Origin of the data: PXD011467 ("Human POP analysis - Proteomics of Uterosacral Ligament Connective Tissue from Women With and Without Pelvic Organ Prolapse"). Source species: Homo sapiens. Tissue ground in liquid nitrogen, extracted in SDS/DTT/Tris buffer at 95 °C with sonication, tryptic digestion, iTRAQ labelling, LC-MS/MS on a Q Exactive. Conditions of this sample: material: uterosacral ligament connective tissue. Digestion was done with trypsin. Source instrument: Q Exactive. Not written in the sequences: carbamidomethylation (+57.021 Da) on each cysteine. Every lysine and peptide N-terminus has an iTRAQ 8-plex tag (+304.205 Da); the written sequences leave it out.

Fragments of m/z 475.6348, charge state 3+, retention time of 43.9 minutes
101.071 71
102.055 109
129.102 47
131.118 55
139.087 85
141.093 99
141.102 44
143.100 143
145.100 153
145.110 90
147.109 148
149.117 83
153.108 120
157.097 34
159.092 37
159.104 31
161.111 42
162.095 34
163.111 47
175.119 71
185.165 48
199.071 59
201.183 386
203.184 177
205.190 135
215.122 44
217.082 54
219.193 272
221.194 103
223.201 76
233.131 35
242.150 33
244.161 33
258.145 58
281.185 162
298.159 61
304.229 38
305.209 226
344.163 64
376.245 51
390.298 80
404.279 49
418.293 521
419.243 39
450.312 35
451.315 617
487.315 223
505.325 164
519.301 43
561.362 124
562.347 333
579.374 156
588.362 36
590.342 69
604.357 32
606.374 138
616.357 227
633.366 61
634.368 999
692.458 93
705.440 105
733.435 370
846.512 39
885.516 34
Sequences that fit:
- ISEVLQK (0.98)
Chemical formula: C50[13C]14H113N15[15N]2O18
Theoretical neutral mass: 1423.8860 Da
Precursor mass error: -2.4 ppm
Matched intensity: 58%
Backbone bonds with an ion: 6 of 6
Taxon: Homo sapiens
Neutral mass: 1423.883 Da
Stretches of unproven order: none
Labelled peaks: [(101.071, "immonium Q"), (102.055, "immonium E"), (199.071, "SE-18 internal"), (217.082, "SE internal"), (242.150, "LQ internal"), (305.209, "intact tag"), (390.298, "a_1"), (418.293, "b_1"), (451.315, "y_1"), (487.315, "b_2-18"), (505.325, "b_2"), (561.362, "y_2-18"), (562.347, "y_2-17"), (579.374, "y_2"), (606.374, "a_3"), (616.357, "b_3-18"), (634.368, "b_3"), (692.458, "y_3"), (705.440, "a_4"), (733.435, "b_4"), (846.512, "b_5")]